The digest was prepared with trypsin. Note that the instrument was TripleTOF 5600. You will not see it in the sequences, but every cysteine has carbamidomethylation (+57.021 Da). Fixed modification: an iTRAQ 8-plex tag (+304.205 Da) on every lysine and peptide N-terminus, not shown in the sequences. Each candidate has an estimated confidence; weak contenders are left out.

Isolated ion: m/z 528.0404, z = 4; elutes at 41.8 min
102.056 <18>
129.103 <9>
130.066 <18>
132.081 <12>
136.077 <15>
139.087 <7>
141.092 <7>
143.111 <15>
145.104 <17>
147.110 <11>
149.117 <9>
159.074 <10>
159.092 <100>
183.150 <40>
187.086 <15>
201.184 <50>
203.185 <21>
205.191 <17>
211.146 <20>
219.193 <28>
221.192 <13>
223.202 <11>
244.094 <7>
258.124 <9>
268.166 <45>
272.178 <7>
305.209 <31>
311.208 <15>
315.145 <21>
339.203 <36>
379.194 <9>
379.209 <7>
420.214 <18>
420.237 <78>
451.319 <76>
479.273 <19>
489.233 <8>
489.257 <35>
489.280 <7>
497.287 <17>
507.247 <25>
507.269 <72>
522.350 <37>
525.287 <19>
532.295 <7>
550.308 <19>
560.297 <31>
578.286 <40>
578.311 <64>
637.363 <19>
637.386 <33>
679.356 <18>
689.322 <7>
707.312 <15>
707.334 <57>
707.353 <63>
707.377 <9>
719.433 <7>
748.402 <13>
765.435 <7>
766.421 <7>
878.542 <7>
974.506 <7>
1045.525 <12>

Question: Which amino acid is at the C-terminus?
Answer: Lysine, i.e. K.

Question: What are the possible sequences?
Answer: DSAEPLGAWLQDAK
Probability correct: 99%

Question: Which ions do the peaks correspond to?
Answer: 159.092 = Imm-W; 420.237 = b1; 451.319 = y1; 507.269 = b2; 578.311 = b3; 707.353 = b4; 268.166 = int PLG; 522.350 = y2; 339.203 = int PLGA; 489.257 = b2-H2O; 637.386 = y3; 305.209 = whole tag; 560.297 = b3-H2O; 315.145 = int GAW; 479.273 = a2; 550.308 = a3; 102.056 = Imm-E; 679.356 = a4; 748.402 = y4-NH3; 159.074 = int SA; 258.124 = int AW; 765.435 = y4; 974.506 = b7; 766.421 = y11²⁺

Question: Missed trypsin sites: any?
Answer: Missed sites: 0.

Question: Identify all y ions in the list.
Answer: y1, y2, y3, y4 and y11.

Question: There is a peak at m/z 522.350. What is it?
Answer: The ion y2 accounts for m/z 522.350: the last 2 residues (AK), charge 1+.